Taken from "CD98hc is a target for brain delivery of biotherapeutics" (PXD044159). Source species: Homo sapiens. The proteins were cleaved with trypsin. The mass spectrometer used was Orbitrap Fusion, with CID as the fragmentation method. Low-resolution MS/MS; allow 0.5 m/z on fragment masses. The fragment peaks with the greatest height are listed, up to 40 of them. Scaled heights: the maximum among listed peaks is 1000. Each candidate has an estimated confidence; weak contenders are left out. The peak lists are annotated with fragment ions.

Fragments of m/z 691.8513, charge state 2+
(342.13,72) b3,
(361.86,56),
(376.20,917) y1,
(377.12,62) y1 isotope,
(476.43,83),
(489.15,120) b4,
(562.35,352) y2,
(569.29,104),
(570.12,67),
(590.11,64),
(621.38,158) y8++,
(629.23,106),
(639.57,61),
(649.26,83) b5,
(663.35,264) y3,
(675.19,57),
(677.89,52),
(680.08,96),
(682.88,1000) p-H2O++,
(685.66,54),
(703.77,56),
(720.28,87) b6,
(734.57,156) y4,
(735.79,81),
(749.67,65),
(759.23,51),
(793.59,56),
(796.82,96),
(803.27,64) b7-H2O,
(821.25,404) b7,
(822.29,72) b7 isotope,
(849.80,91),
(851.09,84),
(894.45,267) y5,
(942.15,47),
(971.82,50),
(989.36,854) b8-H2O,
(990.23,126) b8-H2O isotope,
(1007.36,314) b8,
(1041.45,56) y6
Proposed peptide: [+42.0106]-VEAFC[+57.0215]ATWK[+229.1629]
How sure: confident
Bond coverage: 7 of 8
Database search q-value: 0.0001
Protein match: Fatty acid-binding protein, brain (FABP7, O15540)
Residues: 2-10
Protein's organism: Homo sapiens
Precursor neutral mass: 1381.688 Da
Order taken from the database: E2-A3